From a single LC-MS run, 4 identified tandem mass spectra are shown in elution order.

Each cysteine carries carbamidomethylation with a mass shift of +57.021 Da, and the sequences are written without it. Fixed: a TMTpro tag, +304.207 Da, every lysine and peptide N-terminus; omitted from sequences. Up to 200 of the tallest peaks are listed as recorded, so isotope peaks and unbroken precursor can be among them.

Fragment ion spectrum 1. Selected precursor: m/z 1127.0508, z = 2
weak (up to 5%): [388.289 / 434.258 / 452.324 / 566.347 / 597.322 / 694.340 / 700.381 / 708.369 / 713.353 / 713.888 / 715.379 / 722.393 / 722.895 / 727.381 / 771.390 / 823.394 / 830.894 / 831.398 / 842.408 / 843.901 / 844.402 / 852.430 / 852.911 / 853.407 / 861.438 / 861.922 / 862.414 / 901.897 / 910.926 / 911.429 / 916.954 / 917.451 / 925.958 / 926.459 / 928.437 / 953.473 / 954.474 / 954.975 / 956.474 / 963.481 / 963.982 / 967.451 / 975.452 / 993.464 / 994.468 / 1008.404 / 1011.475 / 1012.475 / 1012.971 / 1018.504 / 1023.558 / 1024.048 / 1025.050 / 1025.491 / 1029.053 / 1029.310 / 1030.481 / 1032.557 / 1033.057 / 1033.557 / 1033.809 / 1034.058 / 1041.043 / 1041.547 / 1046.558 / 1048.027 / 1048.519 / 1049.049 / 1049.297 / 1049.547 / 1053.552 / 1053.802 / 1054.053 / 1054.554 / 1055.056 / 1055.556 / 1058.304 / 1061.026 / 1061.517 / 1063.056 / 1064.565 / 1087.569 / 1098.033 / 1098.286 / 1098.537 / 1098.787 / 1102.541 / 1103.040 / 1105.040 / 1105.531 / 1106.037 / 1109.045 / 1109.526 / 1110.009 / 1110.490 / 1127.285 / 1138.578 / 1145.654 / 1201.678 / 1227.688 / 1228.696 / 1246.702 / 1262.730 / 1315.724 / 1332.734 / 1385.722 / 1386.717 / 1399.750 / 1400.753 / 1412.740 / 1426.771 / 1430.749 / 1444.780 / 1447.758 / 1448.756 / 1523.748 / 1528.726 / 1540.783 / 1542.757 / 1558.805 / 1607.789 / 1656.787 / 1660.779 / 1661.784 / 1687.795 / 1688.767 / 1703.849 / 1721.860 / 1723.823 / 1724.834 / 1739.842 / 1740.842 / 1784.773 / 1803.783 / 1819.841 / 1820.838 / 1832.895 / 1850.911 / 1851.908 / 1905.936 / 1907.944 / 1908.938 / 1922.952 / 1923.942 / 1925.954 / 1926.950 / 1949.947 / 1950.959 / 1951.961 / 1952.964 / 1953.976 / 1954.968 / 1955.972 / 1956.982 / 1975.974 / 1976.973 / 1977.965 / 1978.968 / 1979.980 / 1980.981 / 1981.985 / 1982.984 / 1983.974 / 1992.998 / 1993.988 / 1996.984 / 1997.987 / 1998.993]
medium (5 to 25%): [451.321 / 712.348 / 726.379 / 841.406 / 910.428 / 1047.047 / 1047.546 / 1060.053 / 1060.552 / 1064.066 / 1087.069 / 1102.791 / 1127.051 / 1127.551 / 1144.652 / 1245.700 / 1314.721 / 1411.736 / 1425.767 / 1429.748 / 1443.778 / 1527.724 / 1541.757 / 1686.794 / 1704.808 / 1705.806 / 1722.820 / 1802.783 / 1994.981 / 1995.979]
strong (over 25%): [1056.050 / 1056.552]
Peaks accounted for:
  434.258 b1
  451.321 y1
  452.324 y1 iso1
  566.347 y2
  597.322 b2
  694.340 b3-H2O
  708.369 y3-H2O
  712.348 b3
  713.353 b3 iso1
  715.379 b7-H3PO4²⁺
  722.393 y7-H3PO4²⁺
  722.895 y7-H3PO4²⁺ iso1
  726.379 y3
  727.381 y3 iso1
  823.394 y4-H2O
  841.406 y4
  842.408 y4 iso1
  852.911 b9-H3PO4²⁺
  853.407 b9-H3PO4²⁺ iso1
  861.438 y9-H3PO4²⁺
  901.897 b9²⁺
  910.428 y9²⁺
  910.926 y9²⁺ iso1
  1008.404 y5
  1011.475 y6-H3PO4
  1012.475 y6-H3PO4 iso1
  1127.051 precursor²⁺
  1127.551 precursor²⁺ iso1
  1144.652 b4
  1145.654 b4 iso1
  1227.688 b5-H2O
  1228.696 b5-H2O iso1
  1245.700 b5
  1246.702 b5 iso1
  1314.721 b6-H3PO4
  1315.724 b6-H3PO4 iso1
  1429.748 b7-H3PO4
  1430.749 b7-H3PO4 iso1
  1443.778 y7-H3PO4
  1444.780 y7-H3PO4 iso1
  1523.748 y7-H2O
  1527.724 b7
  1528.726 b7 iso1
  1541.757 y7
  1542.757 y7 iso1
  1558.805 y8-H3PO4
  1656.787 y8
  1704.808 b9-H3PO4
  1705.806 b9-H3PO4 iso1
  1721.860 y9-H3PO4
  1784.773 b9-H2O
  1802.783 b9
  1803.783 b9 iso1
  1819.841 y9
  1820.838 y9 iso1
Ranked matches:
* EYDKTS(+79.97)DCDK, 99%
Calculated monoisotopic mass: 2252.0854 Da
Error: +0.7 ppm
Explained intensity: 36%
Cleavages seen: 9 of 9
Protein: Uncharacterized protein (PF3D7_1362700, C0H5K2)
Location: 1811-1820
Protein's organism: Plasmodium falciparum

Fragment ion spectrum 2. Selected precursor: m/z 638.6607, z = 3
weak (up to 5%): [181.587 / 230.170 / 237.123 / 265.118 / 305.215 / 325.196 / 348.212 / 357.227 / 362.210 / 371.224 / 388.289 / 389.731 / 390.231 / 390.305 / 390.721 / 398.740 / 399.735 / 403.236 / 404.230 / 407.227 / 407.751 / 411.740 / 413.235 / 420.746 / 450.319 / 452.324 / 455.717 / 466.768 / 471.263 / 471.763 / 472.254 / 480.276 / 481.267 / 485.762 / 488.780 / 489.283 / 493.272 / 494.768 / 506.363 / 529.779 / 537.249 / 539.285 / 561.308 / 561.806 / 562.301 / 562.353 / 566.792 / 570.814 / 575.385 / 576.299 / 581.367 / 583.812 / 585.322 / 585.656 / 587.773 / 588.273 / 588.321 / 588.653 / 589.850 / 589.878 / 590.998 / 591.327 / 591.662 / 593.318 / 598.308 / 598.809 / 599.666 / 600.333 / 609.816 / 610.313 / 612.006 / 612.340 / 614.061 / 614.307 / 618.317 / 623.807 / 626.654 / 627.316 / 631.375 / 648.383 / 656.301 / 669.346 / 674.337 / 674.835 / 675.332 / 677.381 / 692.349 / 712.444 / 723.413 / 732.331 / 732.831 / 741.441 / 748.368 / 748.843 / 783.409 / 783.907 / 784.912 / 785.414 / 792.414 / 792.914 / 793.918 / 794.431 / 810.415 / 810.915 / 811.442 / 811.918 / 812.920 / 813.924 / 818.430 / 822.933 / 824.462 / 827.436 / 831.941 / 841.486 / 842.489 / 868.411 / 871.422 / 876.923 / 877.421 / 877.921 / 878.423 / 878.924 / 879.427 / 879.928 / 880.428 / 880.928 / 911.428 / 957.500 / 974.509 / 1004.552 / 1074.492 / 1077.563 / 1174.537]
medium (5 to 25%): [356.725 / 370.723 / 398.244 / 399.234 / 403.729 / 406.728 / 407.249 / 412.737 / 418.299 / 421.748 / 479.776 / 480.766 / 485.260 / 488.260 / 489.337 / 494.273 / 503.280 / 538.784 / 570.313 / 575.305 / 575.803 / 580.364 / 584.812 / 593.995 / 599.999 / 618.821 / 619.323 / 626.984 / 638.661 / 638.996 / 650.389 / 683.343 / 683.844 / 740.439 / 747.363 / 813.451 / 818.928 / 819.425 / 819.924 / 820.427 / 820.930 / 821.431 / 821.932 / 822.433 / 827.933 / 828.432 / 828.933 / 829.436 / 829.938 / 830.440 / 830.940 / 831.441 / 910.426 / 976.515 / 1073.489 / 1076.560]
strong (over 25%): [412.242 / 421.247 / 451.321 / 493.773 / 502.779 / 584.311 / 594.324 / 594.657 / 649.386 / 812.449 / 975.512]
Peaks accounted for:
  237.123 int(TY-CO)
  265.118 int(TY)
  305.215 cleaved tag
  325.196 y3-H3PO4²⁺
  362.210 b4-NH3²⁺
  370.723 b4²⁺
  371.224 b4²⁺ iso1
  390.305 a1
  406.728 y4-H3PO4²⁺
  407.227 y4-H3PO4²⁺ iso1
  412.242 b5-H2O²⁺
  412.737 b5-NH3²⁺
  413.235 b5-NH3²⁺ iso1
  418.299 b1
  421.247 b5²⁺
  421.748 b5²⁺ iso1
  451.321 y1
  452.324 y1 iso1
  455.717 y4²⁺
  488.260 y5-H3PO4²⁺
  489.337 b2
  493.773 b6-H2O²⁺
  494.273 b6-H2O²⁺ iso1
  502.779 b6²⁺
  503.280 b6²⁺ iso1
  537.249 y5²⁺
  538.784 y6-H3PO4²⁺
  539.285 y6-H3PO4²⁺ iso1
  562.353 y2-H2O
  575.305 b7-H2O²⁺
  575.385 a3
  575.803 b7-H2O²⁺ iso1
  580.364 y2
  581.367 y2 iso1
  584.311 b7²⁺
  584.812 b7²⁺ iso1
  587.773 y6²⁺
  588.273 y6²⁺ iso1
  618.821 b8-H3PO4²⁺
  619.323 b8-H3PO4²⁺ iso1
  638.661 precursor³⁺
  638.996 precursor³⁺ iso1
  649.386 y3-H3PO4
  650.389 y3-H3PO4 iso1
  656.301 y7²⁺
  683.343 b9-H3PO4²⁺
  683.844 b9-H3PO4²⁺ iso1
  712.444 a4
  723.413 b4-NH3
  732.331 b9²⁺
  732.831 b9²⁺ iso1
  740.439 b4
  741.441 b4 iso1
  747.363 y3
  748.368 y3 iso1
  748.843 y9²⁺
  812.449 y4-H3PO4
  813.451 y4-H3PO4 iso1
  824.462 b5-NH3
  841.486 b5
  842.489 b5 iso1
  910.426 y4
  911.428 y4 iso1
  975.512 y5-H3PO4
  976.515 y5-H3PO4 iso1
  1004.552 b6
  1073.489 y5
  1074.492 y5 iso1
  1076.560 y6-H3PO4
  1077.563 y6-H3PO4 iso1
  1174.537 y6
Ranked matches:
* IANHTYYS(+79.97)EK, 99%
Calculated monoisotopic mass: 1912.9581 Da
Error: +1.1 ppm
Explained intensity: 58%
Cleavages seen: 9 of 9
Protein: choline-phosphate cytidylyltransferase (PF3D7_1316600, Q8IEE9)
Location: 350-359
Protein's organism: Plasmodium falciparum

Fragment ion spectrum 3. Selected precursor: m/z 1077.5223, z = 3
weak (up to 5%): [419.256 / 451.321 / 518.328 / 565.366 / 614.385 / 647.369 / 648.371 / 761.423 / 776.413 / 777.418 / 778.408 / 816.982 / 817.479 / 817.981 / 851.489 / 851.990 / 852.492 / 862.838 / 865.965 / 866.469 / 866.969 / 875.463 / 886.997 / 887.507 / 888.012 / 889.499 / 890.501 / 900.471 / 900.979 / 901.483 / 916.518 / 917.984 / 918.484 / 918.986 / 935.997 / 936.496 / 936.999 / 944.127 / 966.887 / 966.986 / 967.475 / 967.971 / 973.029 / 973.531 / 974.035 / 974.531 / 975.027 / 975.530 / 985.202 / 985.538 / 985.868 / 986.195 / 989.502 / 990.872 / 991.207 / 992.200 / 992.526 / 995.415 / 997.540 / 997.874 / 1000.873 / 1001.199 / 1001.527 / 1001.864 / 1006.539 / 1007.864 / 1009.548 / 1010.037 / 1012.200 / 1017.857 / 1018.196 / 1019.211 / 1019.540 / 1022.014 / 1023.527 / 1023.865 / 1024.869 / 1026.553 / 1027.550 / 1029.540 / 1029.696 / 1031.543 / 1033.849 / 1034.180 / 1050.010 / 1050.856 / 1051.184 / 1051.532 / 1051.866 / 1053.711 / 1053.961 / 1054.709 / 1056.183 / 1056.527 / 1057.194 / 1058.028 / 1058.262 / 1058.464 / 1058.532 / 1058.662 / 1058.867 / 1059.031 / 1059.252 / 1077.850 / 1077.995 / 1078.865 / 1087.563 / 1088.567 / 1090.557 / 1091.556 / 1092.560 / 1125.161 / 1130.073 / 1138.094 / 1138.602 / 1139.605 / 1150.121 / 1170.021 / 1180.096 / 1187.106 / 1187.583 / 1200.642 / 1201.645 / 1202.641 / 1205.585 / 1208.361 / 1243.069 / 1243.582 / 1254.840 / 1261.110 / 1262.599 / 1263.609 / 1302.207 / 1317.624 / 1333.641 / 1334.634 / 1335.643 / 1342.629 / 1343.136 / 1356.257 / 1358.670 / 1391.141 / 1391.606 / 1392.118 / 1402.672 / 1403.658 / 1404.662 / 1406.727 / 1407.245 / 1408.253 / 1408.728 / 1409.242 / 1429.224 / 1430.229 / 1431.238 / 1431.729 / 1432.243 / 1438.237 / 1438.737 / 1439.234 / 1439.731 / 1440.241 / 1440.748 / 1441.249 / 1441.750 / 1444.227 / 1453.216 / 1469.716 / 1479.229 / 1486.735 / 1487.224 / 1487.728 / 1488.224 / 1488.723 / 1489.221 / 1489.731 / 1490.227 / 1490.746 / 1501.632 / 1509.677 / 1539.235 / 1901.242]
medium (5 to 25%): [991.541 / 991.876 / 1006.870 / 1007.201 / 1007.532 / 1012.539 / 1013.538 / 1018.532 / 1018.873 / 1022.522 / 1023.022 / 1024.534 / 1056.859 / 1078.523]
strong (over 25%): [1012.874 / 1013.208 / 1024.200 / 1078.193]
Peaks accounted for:
  419.256 b1
  451.321 y1
  518.328 b2
  614.385 y2
  647.369 b3
  648.371 b3 iso1
  761.423 y3
  776.413 b4
  777.418 b4 iso1
  816.982 b9-H3PO4²⁺
  817.479 b9-H3PO4²⁺ iso1
  817.981 b9-H3PO4²⁺ iso2
  865.965 b9²⁺
  866.469 b9²⁺ iso1
  866.969 b9²⁺ iso2
  875.463 y4
  889.499 b5
  900.471 b10-H3PO4²⁺
  917.984 y11-H3PO4²⁺
  918.484 y11-H3PO4²⁺ iso1
  935.997 b11-H3PO4²⁺
  936.496 b11-H3PO4²⁺ iso1
  936.999 b11-H3PO4²⁺ iso2
  989.502 y5
  1022.014 b13-H3PO4²⁺
  1022.522 b13-H3PO4²⁺ iso1
  1023.022 b13-H3PO4²⁺ iso2
  1023.527 b13-H3PO4²⁺ iso3
  1026.553 y6-CH4SO
  1027.550 y6-CH4SO iso1
  1058.028 y13-H3PO4²⁺
  1058.532 y13-H3PO4²⁺ iso1
  1087.563 b7-H3PO4
  1088.567 b7-H3PO4 iso1
  1090.557 y6
  1091.556 y6 iso1
  1092.560 y6 iso2
  1187.583 y7-H2O
  1200.642 b8-H3PO4
  1201.645 b8-H3PO4 iso1
  1202.641 b8-H3PO4 iso2
  1205.585 y7
  1262.599 y8
  1333.641 y9
  1402.672 y10-H3PO4
Ranked matches:
* NVEELES(+79.97)LKS(+79.97)AGDTNNM(+15.99)YK, 90%
Calculated monoisotopic mass: 3229.5437 Da
Error: +0.4 ppm
Explained intensity: 13%
Cleavages seen: 15 of 18
Protein: V-type proton ATPase subunit a, putative (PF3D7_0806800, Q8IAQ8)
Location: 247-265
Protein's organism: Plasmodium falciparum

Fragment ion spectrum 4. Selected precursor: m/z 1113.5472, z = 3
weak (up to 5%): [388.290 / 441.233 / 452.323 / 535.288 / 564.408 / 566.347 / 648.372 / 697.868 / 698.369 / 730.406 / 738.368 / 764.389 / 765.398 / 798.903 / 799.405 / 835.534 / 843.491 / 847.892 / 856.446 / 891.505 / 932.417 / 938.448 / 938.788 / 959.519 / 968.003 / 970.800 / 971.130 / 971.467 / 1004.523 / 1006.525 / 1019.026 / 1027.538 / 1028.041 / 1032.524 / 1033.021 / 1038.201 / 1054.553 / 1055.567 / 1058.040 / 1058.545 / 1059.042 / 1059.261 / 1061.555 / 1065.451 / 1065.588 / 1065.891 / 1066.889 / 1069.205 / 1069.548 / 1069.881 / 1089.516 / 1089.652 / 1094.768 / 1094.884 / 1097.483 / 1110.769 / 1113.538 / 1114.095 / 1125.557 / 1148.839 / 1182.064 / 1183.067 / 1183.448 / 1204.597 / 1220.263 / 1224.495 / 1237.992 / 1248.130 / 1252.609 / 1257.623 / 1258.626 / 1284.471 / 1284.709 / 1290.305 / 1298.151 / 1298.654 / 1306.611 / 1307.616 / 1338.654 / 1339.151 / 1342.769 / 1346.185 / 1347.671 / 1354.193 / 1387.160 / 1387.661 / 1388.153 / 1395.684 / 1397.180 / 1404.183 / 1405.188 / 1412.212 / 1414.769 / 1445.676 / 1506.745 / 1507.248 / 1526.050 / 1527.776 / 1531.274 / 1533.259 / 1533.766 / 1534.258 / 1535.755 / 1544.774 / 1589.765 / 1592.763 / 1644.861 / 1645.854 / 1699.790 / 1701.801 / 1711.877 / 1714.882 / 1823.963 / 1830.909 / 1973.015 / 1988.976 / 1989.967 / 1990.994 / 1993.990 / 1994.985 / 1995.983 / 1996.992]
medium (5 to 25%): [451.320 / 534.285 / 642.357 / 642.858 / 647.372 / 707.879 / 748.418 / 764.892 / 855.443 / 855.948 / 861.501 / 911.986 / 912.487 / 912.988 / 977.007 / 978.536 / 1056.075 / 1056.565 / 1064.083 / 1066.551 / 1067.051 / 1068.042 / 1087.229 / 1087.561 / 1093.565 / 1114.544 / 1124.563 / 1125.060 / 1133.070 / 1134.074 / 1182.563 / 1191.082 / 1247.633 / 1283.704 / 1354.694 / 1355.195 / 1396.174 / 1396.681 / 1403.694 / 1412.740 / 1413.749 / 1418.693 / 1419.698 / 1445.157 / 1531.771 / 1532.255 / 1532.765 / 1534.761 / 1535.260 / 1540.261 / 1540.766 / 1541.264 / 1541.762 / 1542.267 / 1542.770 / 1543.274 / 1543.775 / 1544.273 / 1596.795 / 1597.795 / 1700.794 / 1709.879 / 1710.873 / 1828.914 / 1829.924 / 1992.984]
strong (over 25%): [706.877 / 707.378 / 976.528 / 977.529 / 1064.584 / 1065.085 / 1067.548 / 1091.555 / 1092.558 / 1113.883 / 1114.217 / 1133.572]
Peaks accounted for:
  441.233 int(PTEL)
  451.320 y1
  452.323 y1 iso1
  534.285 b2
  535.288 b2 iso1
  566.347 y2
  642.357 y8²⁺
  642.858 y8²⁺ iso1
  647.372 b3
  648.372 b3 iso1
  697.868 y9-H2O²⁺
  698.369 y9-H2O²⁺ iso1
  706.877 y9²⁺
  707.378 y9²⁺ iso1
  707.879 y9²⁺ iso2
  730.406 b4-H2O
  748.418 b4
  764.389 y10²⁺
  764.892 y10²⁺ iso1
  765.398 y10²⁺ iso2
  798.903 y11-H3PO4²⁺
  799.405 y11-H3PO4²⁺ iso1
  835.534 y4
  843.491 b5-H2O
  847.892 y11²⁺
  855.443 y12-H3PO4²⁺
  855.948 y12-H3PO4²⁺ iso1
  856.446 y12-H3PO4²⁺ iso2
  861.501 b5
  911.986 y13-H3PO4²⁺
  912.487 y13-H3PO4²⁺ iso1
  912.988 y13-H3PO4²⁺ iso2
  976.528 b6
  977.529 b6 iso1
  978.536 b6 iso2
  1091.555 b7
  1092.558 b7 iso1
  1093.565 b7 iso2
  1133.070 y17-H3PO4²⁺
  1182.064 y17²⁺
  1182.563 y17²⁺ iso1
  1183.067 y17²⁺ iso2
  1283.704 y8
  1284.709 y8 iso1
  1354.193 y21-H3PO4²⁺
  1387.160 b21²⁺
  1387.661 b21²⁺ iso1
  1388.153 b21²⁺ iso2
  1395.684 b22-H3PO4²⁺
  1412.740 y9
  1413.749 y9 iso1
  1418.693 b10
  1419.698 b10 iso1
  1527.776 y10
  1531.771 b11
  1532.765 b11 iso1
  1533.766 b11 iso2
  1534.761 b11 iso3
  1596.795 y11-H3PO4
  1597.795 y11-H3PO4 iso1
  1644.861 b12
  1645.854 b12 iso1
  1709.879 y12-H3PO4
  1710.873 y12-H3PO4 iso1
  1711.877 y12-H3PO4 iso2
  1828.914 b14-H3PO4
Ranked matches:
* NDLTLDDPTELIS(+79.97)DEGNNYLRDK, 99%
Calculated monoisotopic mass: 3337.6212 Da
Error: -0.4 ppm
Explained intensity: 38%
Cleavages seen: 15 of 22
Protein: Guanylate cyclase alpha (GCalpha, Q8IHY1)
Location: 835-857
Protein's organism: Plasmodium falciparum

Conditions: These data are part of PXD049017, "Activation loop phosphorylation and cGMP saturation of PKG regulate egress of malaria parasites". The sample comes from Plasmodium falciparum 3D7. Saponin-lysed schizonts, urea extraction, LysC/trypsin digestion, TMTpro 18-plex labelling, SMOAC (TiO2 and Fe-NTA) phosphopeptide enrichment, high-pH reversed-phase fractionation; nanoLC on 50 cm EASY-Spray column, Orbitrap DDA with HCD MS2 and SPS MS3. Digest: trypsin. Setup: Orbitrap Eclipse, CID.